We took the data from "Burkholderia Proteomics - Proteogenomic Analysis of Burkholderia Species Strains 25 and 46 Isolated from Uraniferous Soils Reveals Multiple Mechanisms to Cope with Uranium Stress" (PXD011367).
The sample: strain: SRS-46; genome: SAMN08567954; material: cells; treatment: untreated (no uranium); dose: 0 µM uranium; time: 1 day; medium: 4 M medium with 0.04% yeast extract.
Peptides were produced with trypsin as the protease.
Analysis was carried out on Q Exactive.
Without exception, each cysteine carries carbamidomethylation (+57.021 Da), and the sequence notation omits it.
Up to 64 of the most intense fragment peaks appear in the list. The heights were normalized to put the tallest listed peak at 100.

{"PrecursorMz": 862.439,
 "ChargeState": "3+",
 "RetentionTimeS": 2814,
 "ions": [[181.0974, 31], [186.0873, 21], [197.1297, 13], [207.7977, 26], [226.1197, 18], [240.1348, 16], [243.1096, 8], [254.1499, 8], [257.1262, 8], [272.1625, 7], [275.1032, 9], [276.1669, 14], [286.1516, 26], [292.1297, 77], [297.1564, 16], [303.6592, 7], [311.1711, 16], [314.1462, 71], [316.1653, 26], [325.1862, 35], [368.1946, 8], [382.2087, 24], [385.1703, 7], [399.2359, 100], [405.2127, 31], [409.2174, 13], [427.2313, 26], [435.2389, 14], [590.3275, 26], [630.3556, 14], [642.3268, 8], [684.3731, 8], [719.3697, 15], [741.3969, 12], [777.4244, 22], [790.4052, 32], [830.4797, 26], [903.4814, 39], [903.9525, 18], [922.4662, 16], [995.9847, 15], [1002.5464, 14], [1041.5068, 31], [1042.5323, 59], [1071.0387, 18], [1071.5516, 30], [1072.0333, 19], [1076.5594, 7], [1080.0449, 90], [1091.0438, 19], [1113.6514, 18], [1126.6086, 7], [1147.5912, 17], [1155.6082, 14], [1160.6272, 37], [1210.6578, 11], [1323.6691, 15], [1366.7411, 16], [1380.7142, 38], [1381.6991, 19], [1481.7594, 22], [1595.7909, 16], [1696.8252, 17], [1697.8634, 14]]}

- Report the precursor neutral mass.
  2584.295 Da, i.e. (m/z − 1.00728) × 3.

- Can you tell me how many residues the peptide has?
  Number of residues: 26.

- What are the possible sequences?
  AGGAGIPAFFTNTGYGTVIAEGKETR (confidence 99%)

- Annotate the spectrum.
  {"186.0873": "b3", "243.1096": "internal-GGAG", "257.1262": "b4", "276.1669": "y2", "286.1516": "a5", "314.1462": "b5", "316.1653": "internal-PAF", "399.2359": "a6", "405.2127": "y3", "409.2174": "b6-H2O", "427.2313": "b6", "590.3275": "y5", "719.3697": "y6", "741.3969": "y14^2", "790.4052": "y7", "903.4814": "y8", "922.4662": "y17^2", "995.9847": "y18^2", "1002.5464": "y9", "1071.0387": "y20-H2O^2", "1080.0449": "y20^2", "1091.0438": "b23^2", "1160.6272": "y11", "1323.6691": "y12", "1380.7142": "y13", "1481.7594": "y14", "1595.7909": "y15", "1696.8252": "y16"}

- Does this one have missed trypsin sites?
  1 left uncut: after K23.

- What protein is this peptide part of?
  3-oxoacid CoA-transferase, A subunit (DM43_3345, A0AA89CEQ4, Burkholderia cepacia), residues 110 to 135; number of other genes with the same peptide: 14.